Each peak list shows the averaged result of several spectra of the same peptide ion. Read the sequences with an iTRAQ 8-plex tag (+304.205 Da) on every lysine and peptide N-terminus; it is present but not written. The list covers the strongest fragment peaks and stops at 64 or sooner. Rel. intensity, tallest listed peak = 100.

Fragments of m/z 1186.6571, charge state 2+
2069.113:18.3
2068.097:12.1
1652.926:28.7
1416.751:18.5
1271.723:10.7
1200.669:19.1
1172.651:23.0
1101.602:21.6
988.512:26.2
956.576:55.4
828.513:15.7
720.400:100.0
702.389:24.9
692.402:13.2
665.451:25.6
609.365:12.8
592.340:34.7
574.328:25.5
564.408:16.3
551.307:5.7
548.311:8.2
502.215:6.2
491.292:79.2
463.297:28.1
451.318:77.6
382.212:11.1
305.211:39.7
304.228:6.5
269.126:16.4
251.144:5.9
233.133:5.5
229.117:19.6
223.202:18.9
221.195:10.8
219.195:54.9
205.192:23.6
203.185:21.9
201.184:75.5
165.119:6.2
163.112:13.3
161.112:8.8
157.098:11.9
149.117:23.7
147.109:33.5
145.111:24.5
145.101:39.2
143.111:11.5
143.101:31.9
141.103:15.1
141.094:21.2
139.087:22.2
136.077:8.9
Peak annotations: 451.318 = y(1)+; 564.408 = y(2)+; 665.451 = y(3)+; 828.513 = y(4)+; 956.576 = y(6)+; 1172.651 = y(8)+; 1271.723 = y(9)+; 1652.926 = y(13)+; 491.292 = b(1)+; 592.340 = b(2)+; 720.400 = b(3)+; 988.512 = b(6)+; 1101.602 = b(7)+; 1200.669 = b(8)+; 1416.751 = b(10)+; 574.328 = b(2)-H2O+; 702.389 = b(3)-H2O+; 463.297 = a(1)+; 692.402 = a(3)+; 269.126 = internal PGN; 382.212 = internal PGNI; 136.077 = Imm-Y; 305.211 = whole tag
Proposed peptide: WTQPGNIVTN[+0.9840]GAYTLK (0.99)
Modifications: deamidation on N10 | Elemental formula: C94[13C]14H170N26[15N]2O31 | Share of listed intensity explained: 56% | Protein's organism: Escherichia coli | Order not shown by the fragments: P4-N6, T9-N10, G11-A12

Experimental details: The specimen is from Escherichia coli. Ion dissociation was performed by HCD.